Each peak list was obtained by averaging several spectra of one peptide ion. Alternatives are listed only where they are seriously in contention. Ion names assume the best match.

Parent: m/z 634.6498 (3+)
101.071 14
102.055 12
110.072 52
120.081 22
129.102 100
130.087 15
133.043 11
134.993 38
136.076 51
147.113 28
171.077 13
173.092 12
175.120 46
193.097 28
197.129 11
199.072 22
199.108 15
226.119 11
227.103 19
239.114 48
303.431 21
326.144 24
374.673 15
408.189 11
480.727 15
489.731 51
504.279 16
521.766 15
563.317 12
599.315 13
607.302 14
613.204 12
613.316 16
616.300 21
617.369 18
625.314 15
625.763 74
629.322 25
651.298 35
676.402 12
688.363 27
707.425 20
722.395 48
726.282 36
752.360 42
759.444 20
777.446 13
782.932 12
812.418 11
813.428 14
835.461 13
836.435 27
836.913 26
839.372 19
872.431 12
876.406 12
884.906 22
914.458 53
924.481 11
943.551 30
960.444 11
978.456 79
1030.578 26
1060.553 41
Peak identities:
immonium E: 102.055
immonium Y: 136.076
y(1): 175.120
a(2): 193.097
y(8)-H2O^2: 480.727
y(8)^2: 489.731
y(4): 504.279
b(5): 563.317
p-CH4SO^3: 613.316
b(6): 676.402
y(6)-CH4SO: 688.363
y(6): 752.360
b(7)-H2O: 759.444
b(7): 777.446
y(15)-NH3^2: 914.458
b(8): 924.481
y(8)-H2O: 960.444
y(8): 978.456
Top candidate: GYKLTLTM[+15.9949]PETM[+15.9949]SIER (0.99)
Formula: C81H136N20O28S2
Theoretical neutral mass: 1900.9274 Da
Share of listed intensity explained: 32%
Bonds covered: 7 of 15
Taxon: Escherichia coli
Order not shown by the fragments: G1-T5, P9-E10, T11-M12, S13-E15

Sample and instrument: Source species: Escherichia coli. MS/MS fragmentation: HCD.